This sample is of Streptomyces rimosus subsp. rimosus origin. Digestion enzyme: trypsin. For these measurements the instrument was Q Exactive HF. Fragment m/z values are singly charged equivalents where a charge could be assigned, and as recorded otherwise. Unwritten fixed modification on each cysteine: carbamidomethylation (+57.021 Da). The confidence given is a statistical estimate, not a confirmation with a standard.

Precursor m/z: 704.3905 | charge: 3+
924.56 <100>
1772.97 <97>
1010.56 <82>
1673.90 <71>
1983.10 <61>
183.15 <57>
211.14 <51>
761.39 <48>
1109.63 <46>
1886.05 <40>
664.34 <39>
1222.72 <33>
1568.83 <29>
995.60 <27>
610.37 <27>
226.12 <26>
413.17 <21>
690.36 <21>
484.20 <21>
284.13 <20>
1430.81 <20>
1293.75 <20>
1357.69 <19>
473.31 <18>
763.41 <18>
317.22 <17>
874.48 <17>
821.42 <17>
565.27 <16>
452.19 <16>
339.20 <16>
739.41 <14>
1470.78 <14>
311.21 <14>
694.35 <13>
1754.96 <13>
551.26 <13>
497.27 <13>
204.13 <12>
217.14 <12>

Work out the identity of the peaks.
mz,ion
183.15,internal-PL-CO
204.13,y2+
211.14,internal-PL
226.12,b3+
311.21,a4+
317.22,y3+
339.20,b4+
473.31,y5+
497.27,y10-NH3++
610.37,y6+
739.41,y7+
1010.56,y10+
1109.63,y11+
1222.72,y12+
1293.75,y13+
1430.81,y14+
1673.90,y17+
1754.96,y18-H2O+
1772.97,y18+
1886.05,y19+
1983.10,y20+

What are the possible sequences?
{"GAPLVGADHALVGTLEHGVLGK": "confident"}

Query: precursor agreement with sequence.
The m/z calculates to 704.3918, so the error is -1.8 ppm.

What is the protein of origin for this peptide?
Glycogen branching enzyme (SRIMR7_29830, A0ABY3Z8A4), residues 77 to 98.